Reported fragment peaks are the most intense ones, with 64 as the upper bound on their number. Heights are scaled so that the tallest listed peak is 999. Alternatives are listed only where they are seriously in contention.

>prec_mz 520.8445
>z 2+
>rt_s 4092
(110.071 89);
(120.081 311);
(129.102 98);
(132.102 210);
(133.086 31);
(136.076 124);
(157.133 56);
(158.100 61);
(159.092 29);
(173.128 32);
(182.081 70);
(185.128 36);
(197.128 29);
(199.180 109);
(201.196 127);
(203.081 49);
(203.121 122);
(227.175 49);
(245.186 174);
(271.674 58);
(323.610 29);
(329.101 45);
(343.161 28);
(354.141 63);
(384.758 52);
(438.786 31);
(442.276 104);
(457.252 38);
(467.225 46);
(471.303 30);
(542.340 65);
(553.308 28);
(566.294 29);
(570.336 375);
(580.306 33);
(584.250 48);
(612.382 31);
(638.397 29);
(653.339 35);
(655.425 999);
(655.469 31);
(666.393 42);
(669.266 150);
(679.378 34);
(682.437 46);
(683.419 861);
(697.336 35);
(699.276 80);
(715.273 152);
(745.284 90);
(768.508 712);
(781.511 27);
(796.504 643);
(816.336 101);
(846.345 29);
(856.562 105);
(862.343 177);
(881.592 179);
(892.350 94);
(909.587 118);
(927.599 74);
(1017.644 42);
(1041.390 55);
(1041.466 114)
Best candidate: IATRQLILL
Estimated confidence: 0.99
Other contenders: none
Modifications: none
Formula: C48H89N13O12
Calculated mass: 1039.6754 Da
Precursor error: -0.9 ppm
Intensity explained: 61%
Bonds covered: 7 of 8
Taxon: Homo sapiens
Residues the ladder does not order: T3-R4
Assigned peaks: 132.102 [y1 +L], 245.186 [y2 +L], 856.562 [y7], 927.599 [y8 +A], 185.128 [b2 +IA], 442.276 [b4 +TR], 570.336 [b5 +Q], 683.419 [b6 +L], 796.504 [b7 +I], 909.587 [b8 +L], 227.175 [y2-H2O], 553.308 [b5-NH3], 666.393 [b6-NH3], 157.133 [a2], 542.340 [a5], 655.425 [a6], 768.508 [a7], 881.592 [a8], 457.252 [int. ATRQ]

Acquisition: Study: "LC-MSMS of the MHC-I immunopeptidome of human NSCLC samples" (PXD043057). Organism of origin: Homo sapiens. Recorded for this sample: material: lung tumor tissue; clinical group: non-small cell lung carcinoma; extract: MHC class I immunoprecipitation (W6/32), eluted peptides. Note that the peptides were measured with no protease digestion. Acquired on orbitrap.